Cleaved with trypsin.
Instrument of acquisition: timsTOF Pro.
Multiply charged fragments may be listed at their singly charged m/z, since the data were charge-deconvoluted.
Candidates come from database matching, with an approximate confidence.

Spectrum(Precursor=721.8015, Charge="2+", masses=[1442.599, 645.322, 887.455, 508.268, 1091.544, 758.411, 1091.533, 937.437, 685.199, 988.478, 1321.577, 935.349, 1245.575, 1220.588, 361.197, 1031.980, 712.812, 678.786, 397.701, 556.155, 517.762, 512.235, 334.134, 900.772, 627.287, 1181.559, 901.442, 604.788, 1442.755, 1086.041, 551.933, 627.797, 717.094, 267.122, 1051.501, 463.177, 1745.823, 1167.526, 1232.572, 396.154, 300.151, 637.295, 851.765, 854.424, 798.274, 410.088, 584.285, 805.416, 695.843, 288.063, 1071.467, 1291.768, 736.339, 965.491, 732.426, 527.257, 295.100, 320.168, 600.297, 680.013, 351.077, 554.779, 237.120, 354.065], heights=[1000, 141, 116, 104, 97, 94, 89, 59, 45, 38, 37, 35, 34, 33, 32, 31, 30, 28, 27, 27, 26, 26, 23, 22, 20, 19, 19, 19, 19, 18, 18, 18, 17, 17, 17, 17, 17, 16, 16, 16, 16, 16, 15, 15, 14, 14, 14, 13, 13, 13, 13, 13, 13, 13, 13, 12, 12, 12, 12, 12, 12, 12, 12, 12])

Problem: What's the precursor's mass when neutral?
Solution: (m/z − 1.00728) × 2 = 1441.588 Da.

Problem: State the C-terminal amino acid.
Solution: Arginine, R.

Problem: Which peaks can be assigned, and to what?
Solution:
* 361.197 = y2 +WR
* 508.268 = y3 +F
* 645.322 = y4 +H
* 758.411 = y5 +L
* 887.455 = y6 +E
* 517.762 = y7²⁺ +F
* 1091.544 = y8 +G
* 1220.588 = y9 +E
* 556.155 = b4
* 685.199 = b5 +E
* 798.274 = b6 +L
* 935.349 = b7 +H
* 1442.599 = p

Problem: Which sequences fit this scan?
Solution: C[+119.0041]EGFELHFWR
Chance of being right: 0.90